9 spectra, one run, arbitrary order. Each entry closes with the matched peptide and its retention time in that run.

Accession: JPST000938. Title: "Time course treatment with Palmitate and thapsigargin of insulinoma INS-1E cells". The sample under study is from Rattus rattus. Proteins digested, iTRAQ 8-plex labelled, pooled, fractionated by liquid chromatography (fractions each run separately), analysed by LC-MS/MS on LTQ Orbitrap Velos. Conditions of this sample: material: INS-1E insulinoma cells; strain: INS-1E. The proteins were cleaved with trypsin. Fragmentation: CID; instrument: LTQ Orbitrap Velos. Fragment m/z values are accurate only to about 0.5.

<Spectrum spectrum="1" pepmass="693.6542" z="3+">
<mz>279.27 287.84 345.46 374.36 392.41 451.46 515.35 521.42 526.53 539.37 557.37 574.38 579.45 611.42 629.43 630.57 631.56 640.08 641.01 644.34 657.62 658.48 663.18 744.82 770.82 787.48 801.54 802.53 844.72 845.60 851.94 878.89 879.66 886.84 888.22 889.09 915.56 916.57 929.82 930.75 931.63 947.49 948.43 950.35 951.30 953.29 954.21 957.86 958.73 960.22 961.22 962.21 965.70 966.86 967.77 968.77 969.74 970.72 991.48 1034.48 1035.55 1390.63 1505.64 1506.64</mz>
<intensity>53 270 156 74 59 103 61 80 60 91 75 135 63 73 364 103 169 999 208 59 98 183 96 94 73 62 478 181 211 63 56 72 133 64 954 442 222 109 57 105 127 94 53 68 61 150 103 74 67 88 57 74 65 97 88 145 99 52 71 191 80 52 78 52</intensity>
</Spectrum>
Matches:
  [iTRAQ8plex]-SFFDNISC[Carbamidomethyl]DDNRER | 99%
Peak annotations: y4+ at 574.38, y4++ at 287.84, y8++ at 526.53, y10++ at 640.08, y12++ at 770.82, y13++ at 844.72, b1+ at 392.41, b2+ at 539.37, b4+ at 801.54, b5+ at 915.56, b9+ at 1390.63, b10+ at 1505.64, b12++ at 888.22, b13++ at 953.29, y6-NH3+ at 787.48, y7-NH3+ at 947.49, y8-NH3+ at 1034.48, b2-H2O+ at 521.42, b8-H2O++ at 629.43, b12-H2O++ at 879.66, a3+ at 658.48, y5++ or y8-H2O+++ at 345.46, b4+ isotope at 802.53, b5+ isotope at 916.57, y7-NH3+ isotope at 948.43, y8-NH3+ isotope at 1035.55, b10+ isotope at 1506.64
RT: 44.3 min

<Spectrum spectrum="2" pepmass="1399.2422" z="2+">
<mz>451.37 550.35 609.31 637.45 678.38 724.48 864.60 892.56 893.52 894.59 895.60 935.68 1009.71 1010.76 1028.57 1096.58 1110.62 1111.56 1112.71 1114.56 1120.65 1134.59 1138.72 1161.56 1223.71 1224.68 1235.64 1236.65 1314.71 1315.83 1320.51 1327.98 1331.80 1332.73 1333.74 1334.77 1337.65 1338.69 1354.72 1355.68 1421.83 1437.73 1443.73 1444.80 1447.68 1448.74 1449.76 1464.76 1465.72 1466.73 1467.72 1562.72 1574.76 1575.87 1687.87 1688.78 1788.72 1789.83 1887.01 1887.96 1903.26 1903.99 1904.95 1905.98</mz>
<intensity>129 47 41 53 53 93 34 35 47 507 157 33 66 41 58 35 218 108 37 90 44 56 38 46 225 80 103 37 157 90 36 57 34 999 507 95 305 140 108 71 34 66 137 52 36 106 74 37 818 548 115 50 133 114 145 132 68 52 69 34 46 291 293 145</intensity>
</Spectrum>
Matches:
  [Acetyl]-TGSNEFK[iTRAQ8plex]LNQPPEDGISSVK[iTRAQ8plex] | 99%
Peak annotations: y1+ at 451.37, y2+ at 550.35, y3+ at 637.45, y4+ at 724.48, y6+ at 894.59, y7+ at 1009.71, y8+ at 1138.72, y9+ at 1235.64, y10+ at 1332.73, y12+ at 1574.76, y13+ at 1687.87, b6+ at 678.38, b7+ at 1110.62, b8+ at 1223.71, b9+ at 1337.65, b10+ at 1465.72, b11+ at 1562.72, b14+ at 1903.99, y8-H2O+ at 1120.65, y10-H2O+ at 1314.71, y11-NH3+ at 1443.73, b10-H2O+ at 1447.68, b10-NH3+ at 1448.74, b14-NH3+ at 1887.01, a10+ at 1437.73, y6+ isotope at 895.60, y7+ isotope at 1010.76, b7+ isotope at 1111.56, b8+ isotope at 1224.68, y9+ isotope at 1236.65, y10-H2O+ isotope at 1315.83, y10+ isotope at 1333.74, b9+ isotope at 1338.69, y11-NH3+ isotope at 1444.80, b10-NH3+ isotope at 1449.76, b10+ isotope at 1466.73, y12+ isotope at 1575.87, y13+ isotope at 1688.78, b14-NH3+ isotope at 1887.96, b14+ isotope at 1904.95
RT: 47.2 min

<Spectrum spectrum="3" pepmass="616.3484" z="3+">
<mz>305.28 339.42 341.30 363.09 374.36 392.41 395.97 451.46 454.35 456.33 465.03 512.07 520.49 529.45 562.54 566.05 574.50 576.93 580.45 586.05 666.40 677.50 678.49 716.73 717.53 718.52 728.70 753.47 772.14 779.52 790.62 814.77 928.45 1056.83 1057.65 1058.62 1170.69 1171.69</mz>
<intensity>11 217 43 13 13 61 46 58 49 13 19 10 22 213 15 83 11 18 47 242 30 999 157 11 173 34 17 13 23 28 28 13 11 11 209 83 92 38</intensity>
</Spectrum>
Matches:
  [iTRAQ8plex]-SPLDPGGELPEK[iTRAQ8plex] | 99%
Peak annotations: y1+ at 451.46, y2+ at 580.45, y3+ at 677.50, y3++ at 339.42, y4+ at 790.62, y4++ at 395.97, y8++ at 566.05, b1+ at 392.41, b4+ at 717.53, b8+ at 1057.65, b8++ at 529.45, b9+ at 1170.69, b9++ at 586.05, b8-H2O++ at 520.49, y3+ isotope at 678.49, b4+ isotope at 718.52, b8+ isotope at 1058.62, b9+ isotope at 1171.69
RT: 44.2 min

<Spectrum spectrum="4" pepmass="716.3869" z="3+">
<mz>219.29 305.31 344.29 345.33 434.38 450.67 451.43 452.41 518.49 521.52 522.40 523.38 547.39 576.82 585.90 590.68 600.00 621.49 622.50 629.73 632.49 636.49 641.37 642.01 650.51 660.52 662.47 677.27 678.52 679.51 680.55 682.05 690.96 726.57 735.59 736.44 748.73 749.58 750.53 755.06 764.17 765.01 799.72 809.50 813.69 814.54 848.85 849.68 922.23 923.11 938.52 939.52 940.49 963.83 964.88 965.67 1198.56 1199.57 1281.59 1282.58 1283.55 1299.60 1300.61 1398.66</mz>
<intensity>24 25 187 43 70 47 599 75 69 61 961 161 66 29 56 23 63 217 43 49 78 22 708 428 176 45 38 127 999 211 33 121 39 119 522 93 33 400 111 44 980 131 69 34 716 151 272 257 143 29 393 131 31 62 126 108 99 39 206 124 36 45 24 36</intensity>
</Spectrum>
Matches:
  [iTRAQ8plex]-ELDM[Oxidation]EPYTVAGVAK[iTRAQ8plex] | 99%
Peak annotations: y1+ at 451.43, y2+ at 522.40, y3+ at 621.49, y4+ at 678.52, y5+ at 749.58, b2+ at 547.39, b3+ at 662.47, b4+ at 809.50, b5+ at 938.52, b7+ at 1198.56, b7++ at 600.00, b8+ at 1299.60, b8++ at 650.51, b9+ at 1398.66, b10++ at 735.59, b11++ at 764.17, b12++ at 813.69, y4-H2O+ at 660.52, b8-H2O+ at 1281.59, b8-H2O++ at 641.37, b9-H2O++ at 690.96, b10-H2O++ at 726.57, b11-H2O++ at 755.06, y1+ isotope at 452.41, y2+ isotope at 523.38, y3+ isotope at 622.50, y4+ isotope at 679.51, y5+ isotope at 750.53, b5+ isotope at 939.52, b7+ isotope at 1199.57, b8-H2O+ isotope at 1282.58, b8+ isotope at 1300.61
RT: 45.5 min

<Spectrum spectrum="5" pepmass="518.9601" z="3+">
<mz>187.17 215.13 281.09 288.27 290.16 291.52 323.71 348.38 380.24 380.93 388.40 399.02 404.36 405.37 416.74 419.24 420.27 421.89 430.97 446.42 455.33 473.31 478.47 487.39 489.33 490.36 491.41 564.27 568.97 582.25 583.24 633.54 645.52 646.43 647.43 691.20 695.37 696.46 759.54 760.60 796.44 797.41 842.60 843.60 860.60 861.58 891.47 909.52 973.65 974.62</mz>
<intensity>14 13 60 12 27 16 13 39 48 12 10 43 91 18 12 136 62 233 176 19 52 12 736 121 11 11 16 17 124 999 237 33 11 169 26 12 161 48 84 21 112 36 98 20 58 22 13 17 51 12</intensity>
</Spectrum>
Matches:
  [iTRAQ8plex]-VIEITIYEDR | 99%
Peak annotations: y2+ at 290.16, y3+ at 419.24, y4+ at 582.25, y5+ at 695.37, y5++ at 348.38, y6+ at 796.44, y6++ at 399.02, y7+ at 909.52, y7++ at 455.33, b1+ at 404.36, b3+ at 646.43, b4+ at 759.54, b5+ at 860.60, b5++ at 430.97, b6+ at 973.65, b6++ at 487.39, b7++ at 568.97, b8++ at 633.54, b5-H2O+ at 842.60, b5-H2O++ at 421.89, b6-H2O++ at 478.47, b1+ isotope at 405.37, y4+ isotope at 583.24, b3+ isotope at 647.43, y5+ isotope at 696.46, b4+ isotope at 760.60, y6+ isotope at 797.41, b5-H2O+ isotope at 843.60, b5+ isotope at 861.58, b6+ isotope at 974.62
RT: 54.0 min

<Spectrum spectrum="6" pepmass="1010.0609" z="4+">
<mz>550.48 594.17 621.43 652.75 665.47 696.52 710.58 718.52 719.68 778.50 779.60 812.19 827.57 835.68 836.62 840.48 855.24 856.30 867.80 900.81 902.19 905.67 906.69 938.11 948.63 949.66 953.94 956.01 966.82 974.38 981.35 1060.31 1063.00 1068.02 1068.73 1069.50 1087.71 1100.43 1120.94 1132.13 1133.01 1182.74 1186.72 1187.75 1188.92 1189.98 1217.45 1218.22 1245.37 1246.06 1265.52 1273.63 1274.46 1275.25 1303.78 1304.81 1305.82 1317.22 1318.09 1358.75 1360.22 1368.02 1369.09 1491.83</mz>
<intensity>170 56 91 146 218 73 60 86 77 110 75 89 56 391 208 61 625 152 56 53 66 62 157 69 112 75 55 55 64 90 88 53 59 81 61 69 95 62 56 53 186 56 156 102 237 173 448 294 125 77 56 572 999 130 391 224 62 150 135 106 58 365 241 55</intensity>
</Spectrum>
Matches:
  [iTRAQ8plex]-EIYPYVIQELRPTLNELGISTPEELGLDK[iTRAQ8plex]V | 99%
Peak annotations: y2+ at 550.48, y3+ at 665.47, y4+ at 778.50, y5+ at 835.68, y6+ at 948.63, y9+ at 1303.78, y11+ at 1491.83, b3+ at 710.58, b6+ at 1069.50, b7+ at 1182.74, b11++ at 855.24, b15++ at 1068.02, b16++ at 1132.13, b17++ at 1188.92, b18++ at 1217.45, b19++ at 1273.63, b20++ at 1317.22, b21++ at 1368.02, b21-H2O++ at 1358.75, y5+ isotope at 836.62, y6+ isotope at 949.66, y9+ isotope at 1304.81
RT: 73.5 min

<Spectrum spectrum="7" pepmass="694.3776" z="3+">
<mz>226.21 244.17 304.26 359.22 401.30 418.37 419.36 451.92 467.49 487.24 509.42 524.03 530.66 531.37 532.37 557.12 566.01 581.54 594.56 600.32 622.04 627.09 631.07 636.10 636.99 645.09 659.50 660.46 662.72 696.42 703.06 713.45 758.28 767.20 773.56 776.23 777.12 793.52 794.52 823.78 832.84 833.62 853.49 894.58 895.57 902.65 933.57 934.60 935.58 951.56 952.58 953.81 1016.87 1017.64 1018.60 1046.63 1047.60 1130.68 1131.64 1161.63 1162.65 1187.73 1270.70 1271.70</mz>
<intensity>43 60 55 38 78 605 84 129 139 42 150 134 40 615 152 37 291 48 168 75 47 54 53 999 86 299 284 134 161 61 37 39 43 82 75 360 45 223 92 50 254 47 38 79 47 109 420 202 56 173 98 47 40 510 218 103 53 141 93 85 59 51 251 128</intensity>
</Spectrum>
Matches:
  [iTRAQ8plex]-LLQNEDLGTVYLNER | 99%
Peak annotations: y2+ at 304.26, y4+ at 531.37, y6+ at 793.52, y7+ at 894.58, y8+ at 951.56, b3+ at 659.50, b4+ at 773.56, b5+ at 902.65, b5++ at 451.92, b6+ at 1017.64, b6++ at 509.42, b7+ at 1130.68, b7++ at 566.01, b8+ at 1187.73, b8++ at 594.56, b9++ at 645.09, y3-NH3+ at 401.30, y8-H2O++ at 467.49, y9-H2O+ at 1046.63, y9-H2O++ at 524.03, y10-H2O+ at 1161.63, y10-H2O++ at 581.54, y12-H2O++ at 703.06, b9-H2O++ at 636.10, b1+ or y3+ at 418.37, b11-H2O++ or y13-H2O++ at 767.20, b11++ or y13++ at 776.23, b12++ or y14++ at 832.84, y4+ isotope at 532.37, b3+ isotope at 660.46, y6+ isotope at 794.52, y7+ isotope at 895.57, y8+ isotope at 952.58, b6+ isotope at 1018.60, b7+ isotope at 1131.64
RT: 54.1 min

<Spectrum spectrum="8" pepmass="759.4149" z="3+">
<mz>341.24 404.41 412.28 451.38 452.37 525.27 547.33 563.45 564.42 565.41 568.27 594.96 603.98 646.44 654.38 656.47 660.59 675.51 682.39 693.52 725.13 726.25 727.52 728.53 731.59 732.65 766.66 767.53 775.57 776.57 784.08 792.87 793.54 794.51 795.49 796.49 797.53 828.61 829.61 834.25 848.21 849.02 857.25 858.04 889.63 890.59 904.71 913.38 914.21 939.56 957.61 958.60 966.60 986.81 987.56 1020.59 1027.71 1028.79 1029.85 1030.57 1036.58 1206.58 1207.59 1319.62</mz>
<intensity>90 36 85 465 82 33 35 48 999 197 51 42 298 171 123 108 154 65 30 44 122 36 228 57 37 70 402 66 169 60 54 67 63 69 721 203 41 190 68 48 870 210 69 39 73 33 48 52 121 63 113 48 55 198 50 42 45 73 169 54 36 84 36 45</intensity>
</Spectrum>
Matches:
  [iTRAQ8plex]-TM[Oxidation]EIPQDALETYLK[iTRAQ8plex] | 99%
Peak annotations: y1+ at 451.38, y2+ at 564.42, y3+ at 727.52, y4+ at 828.61, y5+ at 957.61, b3+ at 682.39, b4+ at 795.49, b6+ at 1020.59, b8+ at 1206.58, b8++ at 603.98, b9+ at 1319.62, b9++ at 660.59, b10++ at 725.13, b11++ at 775.57, y5-H2O+ at 939.56, b8-H2O++ at 594.96, b11-H2O++ at 766.66, b12-H2O++ at 848.21, a2+ at 525.27, a3+ at 654.38, y1+ isotope at 452.37, y2+ isotope at 565.41, y3+ isotope at 728.53, b4+ isotope at 796.49, y4+ isotope at 829.61, y5+ isotope at 958.60, b8+ isotope at 1207.59
RT: 53.9 min

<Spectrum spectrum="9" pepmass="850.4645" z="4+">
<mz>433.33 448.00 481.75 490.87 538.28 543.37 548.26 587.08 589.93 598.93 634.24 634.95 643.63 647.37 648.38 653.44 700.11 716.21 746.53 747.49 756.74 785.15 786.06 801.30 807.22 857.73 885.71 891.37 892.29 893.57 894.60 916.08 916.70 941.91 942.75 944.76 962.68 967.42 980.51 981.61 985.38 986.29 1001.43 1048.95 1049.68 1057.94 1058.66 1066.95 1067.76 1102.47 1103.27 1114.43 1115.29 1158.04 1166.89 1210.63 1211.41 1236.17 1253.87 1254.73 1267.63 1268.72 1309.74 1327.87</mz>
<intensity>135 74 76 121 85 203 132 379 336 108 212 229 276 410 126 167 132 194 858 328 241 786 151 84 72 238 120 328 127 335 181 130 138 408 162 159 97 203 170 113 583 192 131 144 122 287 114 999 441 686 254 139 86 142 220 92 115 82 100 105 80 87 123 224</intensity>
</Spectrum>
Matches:
  [iTRAQ8plex]-QDVVFSSEAYSTLVGLLLSK[iTRAQ8plex]DDFTR | 99%
Peak annotations: y4+ at 538.28, y5+ at 653.44, y6++ at 543.37, y7++ at 587.08, y8++ at 643.63, y9++ at 700.11, y10++ at 756.74, y11++ at 785.15, y13++ at 891.37, y14++ at 941.91, y15++ at 985.38, y16++ at 1066.95, y17++ at 1102.47, y18++ at 1166.89, y19++ at 1210.63, y19+++ at 807.22, y20++ at 1253.87, b1+ at 433.33, b2+ at 548.26, b3+ at 647.37, b4+ at 746.53, b5+ at 893.57, b6+ at 980.51, b9+ at 1267.63, b14++ at 916.08, b15++ at 944.76, b16++ at 1001.43, b18++ at 1114.43, y8-NH3+ at 1268.72, b6-H2O+ at 962.68, b7-H2O+ at 1049.68, b13-H2O++ at 857.73, b17++ or y16-H2O++ at 1057.94, b19++ or y18-H2O++ at 1158.04, b3+ isotope at 648.38, b4+ isotope at 747.49, b5+ isotope at 894.60, b6+ isotope at 981.61
RT: 71.5 min